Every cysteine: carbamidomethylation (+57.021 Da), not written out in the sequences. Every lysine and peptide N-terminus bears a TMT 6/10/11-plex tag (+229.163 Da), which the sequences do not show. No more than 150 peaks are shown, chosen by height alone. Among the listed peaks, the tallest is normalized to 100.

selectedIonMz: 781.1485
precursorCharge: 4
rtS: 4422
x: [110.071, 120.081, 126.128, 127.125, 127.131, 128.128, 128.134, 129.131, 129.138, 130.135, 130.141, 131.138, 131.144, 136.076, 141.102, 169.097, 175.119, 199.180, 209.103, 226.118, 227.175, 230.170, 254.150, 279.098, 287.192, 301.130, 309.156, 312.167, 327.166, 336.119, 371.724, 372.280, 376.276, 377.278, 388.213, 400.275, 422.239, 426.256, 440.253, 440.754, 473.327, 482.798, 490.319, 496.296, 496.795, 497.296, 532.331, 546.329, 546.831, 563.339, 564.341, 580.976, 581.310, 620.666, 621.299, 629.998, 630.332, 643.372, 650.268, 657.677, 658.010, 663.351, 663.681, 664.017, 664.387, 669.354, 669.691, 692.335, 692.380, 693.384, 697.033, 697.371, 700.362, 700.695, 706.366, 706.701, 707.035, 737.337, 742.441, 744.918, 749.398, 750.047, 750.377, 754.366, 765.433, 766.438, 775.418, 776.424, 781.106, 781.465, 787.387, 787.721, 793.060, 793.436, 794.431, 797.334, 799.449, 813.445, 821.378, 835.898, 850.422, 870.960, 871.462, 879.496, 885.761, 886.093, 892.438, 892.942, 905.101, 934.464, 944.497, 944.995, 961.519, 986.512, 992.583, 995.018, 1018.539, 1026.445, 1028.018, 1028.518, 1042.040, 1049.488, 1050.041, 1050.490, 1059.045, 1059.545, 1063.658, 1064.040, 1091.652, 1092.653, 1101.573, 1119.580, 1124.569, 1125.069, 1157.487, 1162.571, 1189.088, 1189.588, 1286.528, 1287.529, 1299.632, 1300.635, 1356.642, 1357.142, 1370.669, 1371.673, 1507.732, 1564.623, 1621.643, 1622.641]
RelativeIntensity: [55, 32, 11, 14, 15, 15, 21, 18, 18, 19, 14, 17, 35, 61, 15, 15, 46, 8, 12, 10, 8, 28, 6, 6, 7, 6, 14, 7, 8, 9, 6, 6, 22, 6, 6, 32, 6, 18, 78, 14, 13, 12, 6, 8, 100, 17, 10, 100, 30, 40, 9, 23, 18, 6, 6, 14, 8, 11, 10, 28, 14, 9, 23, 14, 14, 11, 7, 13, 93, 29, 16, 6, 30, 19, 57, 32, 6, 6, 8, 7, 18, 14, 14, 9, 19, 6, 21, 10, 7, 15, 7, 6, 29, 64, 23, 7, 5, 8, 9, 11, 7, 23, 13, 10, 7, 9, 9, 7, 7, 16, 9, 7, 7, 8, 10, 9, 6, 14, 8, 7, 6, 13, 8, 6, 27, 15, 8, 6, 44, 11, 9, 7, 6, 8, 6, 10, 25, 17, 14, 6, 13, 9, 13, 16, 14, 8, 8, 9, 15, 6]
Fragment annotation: 175.119 is y1 +R; 287.192 is b1 +G; 400.275 is b2 +L; 742.441 is b5 +REG; 371.724 is b5²⁺; 992.583 is b7 +LH; 496.795 is b7²⁺; 372.280 is a2; 226.118 is internal-AGP; 336.119 is internal-GYD; 110.071 is imm(H); 120.081 is imm(F); 136.076 is imm(Y); 230.170 is cleaved tag; 126.128 is reporter ion; 127.125 is reporter ion; 127.131 is reporter ion; 128.128 is reporter ion; 128.134 is reporter ion; 129.131 is reporter ion; 129.138 is reporter ion; 130.135 is reporter ion; 130.141 is reporter ion; 131.138 is reporter ion; 131.144 is reporter ion; 497.296 is b7²⁺ M+1
Rank 1: GLREGLHYTEVCGYDIASPNAGPLFR
Confidence: 0.55
Other candidates: GLREGHLYTEVCGYDIASPNAGPLFR (confidence 0.05)

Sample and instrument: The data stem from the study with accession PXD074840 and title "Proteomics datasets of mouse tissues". organism=Mus musculus. Experimental condition: strain: C57BL/6N; sex: male and female mixed in TMT set. Cleaved with trypsin. The fragmentation method was HCD, and the measurements were made on Orbitrap Exploris 240.